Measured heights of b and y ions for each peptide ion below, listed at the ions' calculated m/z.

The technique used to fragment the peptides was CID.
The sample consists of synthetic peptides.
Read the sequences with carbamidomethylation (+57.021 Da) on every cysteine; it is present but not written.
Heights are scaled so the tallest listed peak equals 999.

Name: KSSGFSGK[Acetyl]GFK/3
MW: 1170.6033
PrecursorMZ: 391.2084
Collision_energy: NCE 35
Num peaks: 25
147.113 110 y1
147.594 10 y2^2
254.132 80 b5^2
261.158 60 y4^2
289.668 300 y5^2
294.181 180 y2
297.648 360 b6^2
303.166 70 b3
326.158 60 b7^2
333.184 999 y6^2
351.203 639 y3
360.188 340 b4
406.719 30 y7^2
411.211 410 b8^2
435.229 30 y8^2
439.722 160 b9^2
478.745 100 y9^2
507.256 669 b5
513.256 480 b10^2
521.308 190 y4
522.261 110 y10^2
578.330 500 y5
594.288 130 b6
651.310 40 b7
665.362 330 y6

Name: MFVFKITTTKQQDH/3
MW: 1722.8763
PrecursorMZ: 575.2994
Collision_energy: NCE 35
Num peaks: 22
271.104 10 y2
279.116 140 b2
327.178 20 b5^2
378.185 90 b3
429.209 30 y7^2
479.733 30 y8^2
525.253 40 b4
527.221 30 y4
536.275 90 y9^2
599.339 60 b10^2
600.323 120 y10^2
655.316 50 y5
673.857 420 y11^2
723.391 999 y12^2
756.363 30 y6
766.432 30 b6
784.911 220 b13^2
796.925 470 y13^2
857.411 30 y7
867.480 20 b7
958.459 40 y8
1071.543 30 y9

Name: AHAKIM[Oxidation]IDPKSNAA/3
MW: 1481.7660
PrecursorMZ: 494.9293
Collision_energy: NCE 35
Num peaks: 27
209.103 330 b2
261.163 10 b5^2
280.140 50 b3
294.161 30 y6^2
334.681 20 b6^2
351.674 10 y7^2
362.167 10 y4
391.223 50 b7^2
408.235 20 b4
448.737 999 b8^2
481.734 50 y9^2
521.319 20 b5
538.276 30 y10^2
561.310 60 b10^2
587.315 769 y6
602.324 90 y11^2
604.826 50 b11^2
637.842 739 y12^2
661.848 80 b12^2
668.355 30 b6
697.366 100 b13^2
702.342 50 y7
706.372 70 y13^2
781.439 20 b7
815.426 30 y8
896.466 100 b8
1075.545 20 y10

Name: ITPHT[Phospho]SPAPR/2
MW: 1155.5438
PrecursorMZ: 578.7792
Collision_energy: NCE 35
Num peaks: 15
175.119 30 y1
215.139 20 b2
343.209 110 y3
407.678 40 b7^2
423.187 160 y7^2
440.262 10 y4
443.197 20 b8^2
449.251 80 b4
471.713 649 y8^2
522.237 999 y9^2
717.297 140 b6
814.349 270 b7
845.367 100 y7
942.419 60 y8
982.439 30 b9